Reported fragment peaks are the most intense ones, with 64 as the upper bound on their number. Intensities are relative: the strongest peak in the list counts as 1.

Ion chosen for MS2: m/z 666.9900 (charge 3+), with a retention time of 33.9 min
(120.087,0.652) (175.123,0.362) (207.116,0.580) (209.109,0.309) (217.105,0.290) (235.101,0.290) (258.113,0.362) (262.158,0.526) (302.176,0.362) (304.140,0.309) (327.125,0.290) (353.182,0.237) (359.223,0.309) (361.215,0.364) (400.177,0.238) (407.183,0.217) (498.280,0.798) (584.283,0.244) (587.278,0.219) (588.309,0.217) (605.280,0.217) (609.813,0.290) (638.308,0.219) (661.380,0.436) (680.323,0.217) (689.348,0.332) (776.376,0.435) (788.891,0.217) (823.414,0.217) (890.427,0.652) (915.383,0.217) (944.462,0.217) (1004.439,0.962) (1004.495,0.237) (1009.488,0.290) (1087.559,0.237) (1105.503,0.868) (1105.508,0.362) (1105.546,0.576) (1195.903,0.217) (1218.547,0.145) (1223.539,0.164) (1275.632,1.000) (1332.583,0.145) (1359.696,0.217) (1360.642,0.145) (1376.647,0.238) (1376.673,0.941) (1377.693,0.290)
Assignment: FSSTSITGLTNNDYHVSR
Confidence in the match: confident
Mods: none; Calculated monoisotopic mass: 1997.9443 Da; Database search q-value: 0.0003; Neutral mass: 1997.948 Da; Order not fixed by the main ion series: F1-S2, S3-T4, S5-I6, D13-Y14
Labelled peaks: {"175.123": "y1", "207.116": "a2", "217.105": "b2-H2O", "235.101": "b2", "262.158": "y2", "302.176": "int TSI", "304.140": "b3-H2O", "361.215": "y3", "498.280": "y4", "605.280": "b6-H2O", "609.813": "y10++", "638.308": "y11++", "680.323": "y12-NH3++", "776.376": "y6", "788.891": "y14++", "890.427": "y7", "1004.439": "y8", "1105.503": "y9", "1218.547": "y10", "1275.632": "y11", "1376.647": "y12"}

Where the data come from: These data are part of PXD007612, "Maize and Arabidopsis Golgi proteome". Species listed for the study: Arabidopsis thaliana and Zea mays. Cleavage enzyme: trypsin. Which instrument? TripleTOF 5600.